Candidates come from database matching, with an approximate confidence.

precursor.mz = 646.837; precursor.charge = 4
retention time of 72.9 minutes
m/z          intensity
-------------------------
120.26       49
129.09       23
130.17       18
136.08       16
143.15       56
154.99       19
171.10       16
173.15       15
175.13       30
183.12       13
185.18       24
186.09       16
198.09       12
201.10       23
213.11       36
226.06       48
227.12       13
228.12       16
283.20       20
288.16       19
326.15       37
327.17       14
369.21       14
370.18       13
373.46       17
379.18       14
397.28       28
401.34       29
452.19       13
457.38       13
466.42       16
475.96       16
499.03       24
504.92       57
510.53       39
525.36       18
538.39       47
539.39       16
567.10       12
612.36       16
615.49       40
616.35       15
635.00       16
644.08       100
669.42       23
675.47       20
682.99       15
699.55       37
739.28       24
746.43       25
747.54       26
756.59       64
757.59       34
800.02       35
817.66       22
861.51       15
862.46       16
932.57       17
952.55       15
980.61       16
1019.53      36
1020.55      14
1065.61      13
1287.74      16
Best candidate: AVPDLAGASGFSPQGPLSADAHHLIR (99%)
Elemental formula: C114H178N34O35; Matched intensity: 50%; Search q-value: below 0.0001; Protein match: Amidohydrolase 3 (MSMEI_3771, I7GCB4); Protein positions: 151-176; Stretches of unproven order: A1-V2, P3-F11, P13-Q14, P16-L17
Fragment ions: 120.26 imm(F) | 143.15 a2 | 171.10 b2 | 175.13 y1 | 288.16 y2 | 401.34 y3 | 504.92 y14^3 | 510.53 y9^2 | 538.39 y4 | 539.39 y4 13C | 615.49 y11^2 | 644.08 y12^2 | 669.42 b15-18^2 | 675.47 y5 | 746.43 y6 | 747.54 y14-18^2 | 756.59 y14^2 | 800.02 y15^2 | 861.51 y7 | 862.46 b19^2 | 932.57 y8 | 1019.53 y9 | 1020.55 y9 13C

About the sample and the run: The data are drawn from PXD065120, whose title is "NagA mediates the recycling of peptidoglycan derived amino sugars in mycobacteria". The biological source of the sample is Mycolicibacterium smegmatis. The digestion used trypsin. Analysis was carried out on Orbitrap Fusion. Fragment tolerance: 0.5 m/z.